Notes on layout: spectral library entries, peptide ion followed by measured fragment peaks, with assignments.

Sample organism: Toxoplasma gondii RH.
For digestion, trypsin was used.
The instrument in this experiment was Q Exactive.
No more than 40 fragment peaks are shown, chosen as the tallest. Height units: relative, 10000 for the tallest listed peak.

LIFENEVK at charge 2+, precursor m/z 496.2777
<pre>
72.081 [1004] (immonium V);
84.045 [148] (immonium E-H2O);
84.081 [507] (immonium K-NH3);
86.097 [10000] (immonium L/I);
110.071 [491];
120.081 [791] (immonium F);
129.066 [185];
129.103 [930] (y1-H2O);
130.087 [210] (y1-NH3);
136.076 [422];
147.113 [388] (y1);
197.129 [598];
199.181 [4773] (a2);
210.057 [227];
226.080 [167] (int EN-H2O);
227.175 [714] (b2);
244.094 [909] (int EN);
246.181 [561] (y2);
249.124 [205] (int FE-CO);
261.157 [233] (int IF);
277.117 [225] (int FE);
343.162 [183] (int NEV);
391.160 [497] (int FEN);
489.265 [521] (y4);
492.206 [397];
520.203 [801] (int FENE);
618.306 [215] (y5);
765.379 [1353] (y6)
</pre>
Conf.: very strong, 99%

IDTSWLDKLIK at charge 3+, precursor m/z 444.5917
<pre>
126.055 [765];
129.103 [5591] (y1-H2O);
130.087 [5210] (y1-NH3);
132.081 [1870];
144.066 [3223];
147.113 [6968] (y1);
157.134 [594];
159.092 [10000] (immonium W);
161.092 [880] (int TS-CO);
171.077 [572] (int TS-H2O);
183.113 [2183];
187.088 [555];
189.087 [5444] (int TS);
199.072 [2932] (int DT-H2O);
201.123 [2905] (a2);
217.082 [1608] (int DT);
229.119 [1841] (b2);
244.130 [1873] (int DK);
246.124 [2380] (int SW-CO);
260.198 [2856] (y2);
272.177 [590];
274.119 [2374] (int SW);
286.103 [2739];
339.203 [695];
357.214 [2179] (int LDK);
373.282 [1520] (y3);
415.199 [793] (int WLD);
452.289 [602];
470.299 [3191] (int LDKL);
472.185 [1245];
501.379 [1737] (y4);
583.381 [1576];
616.401 [3333] (y5);
656.377 [1482];
729.489 [5620] (y6);
915.566 [2578] (y7);
1002.597 [770] (y8)
</pre>
Conf.: very strong, 99%